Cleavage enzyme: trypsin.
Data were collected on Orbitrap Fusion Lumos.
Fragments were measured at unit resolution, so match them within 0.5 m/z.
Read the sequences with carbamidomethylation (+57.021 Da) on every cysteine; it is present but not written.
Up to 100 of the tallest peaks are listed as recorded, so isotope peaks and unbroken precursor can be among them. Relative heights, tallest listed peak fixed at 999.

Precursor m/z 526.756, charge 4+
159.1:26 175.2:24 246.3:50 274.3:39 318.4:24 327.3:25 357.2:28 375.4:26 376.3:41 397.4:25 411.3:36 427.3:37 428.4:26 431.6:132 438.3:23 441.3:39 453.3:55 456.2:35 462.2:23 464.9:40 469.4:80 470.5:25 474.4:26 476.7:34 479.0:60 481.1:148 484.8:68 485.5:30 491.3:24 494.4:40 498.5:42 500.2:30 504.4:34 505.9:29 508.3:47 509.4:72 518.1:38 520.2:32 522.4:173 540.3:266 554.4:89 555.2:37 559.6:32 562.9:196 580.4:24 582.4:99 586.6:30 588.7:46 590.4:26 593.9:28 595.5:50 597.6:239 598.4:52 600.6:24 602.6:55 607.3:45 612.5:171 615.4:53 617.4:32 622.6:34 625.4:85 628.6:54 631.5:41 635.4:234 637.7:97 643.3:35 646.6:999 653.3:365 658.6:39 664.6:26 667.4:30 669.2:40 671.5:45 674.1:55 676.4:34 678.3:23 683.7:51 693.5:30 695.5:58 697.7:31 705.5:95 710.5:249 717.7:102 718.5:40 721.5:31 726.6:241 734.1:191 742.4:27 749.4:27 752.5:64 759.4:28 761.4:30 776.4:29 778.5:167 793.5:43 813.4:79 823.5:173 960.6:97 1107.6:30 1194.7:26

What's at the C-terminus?
The residue is arginine (R).

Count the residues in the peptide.
18 amino acid residues.

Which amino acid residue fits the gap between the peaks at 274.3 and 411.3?
For a gap of 137.0, the match is histidine (H), with residue mass 137.1.

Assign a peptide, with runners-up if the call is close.
HGEESLCPSFHIIGEHVR, 0.99

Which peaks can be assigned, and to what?
646.6: y11++
653.3: b6+
540.3: y4+
710.5: y6+
726.6: y12++
635.4: b6-H2O+
823.5: y7+
481.1: y8++
431.6: y11+++
637.7: y16+++ or y11-H2O++
960.6: y8+
554.4: y9++
625.4: a6+
813.4: b7+
453.3: b4+
274.3: y2+
411.3: y3+
1107.6: y9+
1194.7: y10+
175.2: y1+
580.4: y5-NH3+

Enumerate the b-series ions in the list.
b4, b6 and b7.